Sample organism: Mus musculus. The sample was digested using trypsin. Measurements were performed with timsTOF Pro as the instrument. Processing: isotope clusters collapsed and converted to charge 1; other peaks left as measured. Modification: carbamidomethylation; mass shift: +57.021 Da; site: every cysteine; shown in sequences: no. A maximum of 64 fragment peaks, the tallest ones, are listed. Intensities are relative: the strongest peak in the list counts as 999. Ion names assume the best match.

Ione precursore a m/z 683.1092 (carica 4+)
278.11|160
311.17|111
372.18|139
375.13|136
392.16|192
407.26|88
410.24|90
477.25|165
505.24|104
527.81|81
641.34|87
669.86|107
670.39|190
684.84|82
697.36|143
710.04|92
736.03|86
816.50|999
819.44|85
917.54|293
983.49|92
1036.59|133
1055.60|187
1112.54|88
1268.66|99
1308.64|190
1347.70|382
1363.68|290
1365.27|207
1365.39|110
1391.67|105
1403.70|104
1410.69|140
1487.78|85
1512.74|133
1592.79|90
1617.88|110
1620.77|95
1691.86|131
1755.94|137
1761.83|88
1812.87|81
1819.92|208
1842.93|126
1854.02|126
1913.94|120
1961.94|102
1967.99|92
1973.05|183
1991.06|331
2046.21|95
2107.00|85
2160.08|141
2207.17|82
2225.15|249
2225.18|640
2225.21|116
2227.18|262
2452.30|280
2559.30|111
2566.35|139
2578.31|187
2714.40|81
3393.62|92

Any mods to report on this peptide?
None.

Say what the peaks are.
407.26: y3 +FIK, 816.50: y7, 917.54: y8 +T, 527.81: y9++ +H, 1617.88: y13, 1854.02: y15 +VH, 1991.06: y16 +H, 710.04: y17+++ +H, 2225.18: y18 +P, 2452.30: y20 +NL, 2566.35: y21 +N, 278.11: b2 +YN, 392.16: b3 +N, 505.24: b4 +L, 1112.54: b9, 1512.74: b12 +LTW, 1812.87: b14 +YH, 1913.94: b15 +T, 1036.59: y9-H2O, 1487.78: y12-NH3, 1973.05: y16-H2O, 2207.17: y18-H2O, 375.13: b3-NH3, 1308.64: b11-H2O, 2107.00: b17-H2O, 477.25: a4, 311.17: internal PNV, 372.18: internal PHH, 410.24: internal PNVV, 670.39: internal PNVVFI

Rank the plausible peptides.
YNNLPHHVHLTWYHTPNVVFIK
Probability correct: 0.99

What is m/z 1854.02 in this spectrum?
What appears at m/z 1854.02 is y15, namely the last 15 residues (VHLTWYHTPNVVFIK), charge 1+.

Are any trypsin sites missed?
There are none.

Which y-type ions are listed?
y3, y7, y8, y9, y13, y15, y16, y17, y18, y20 and y21.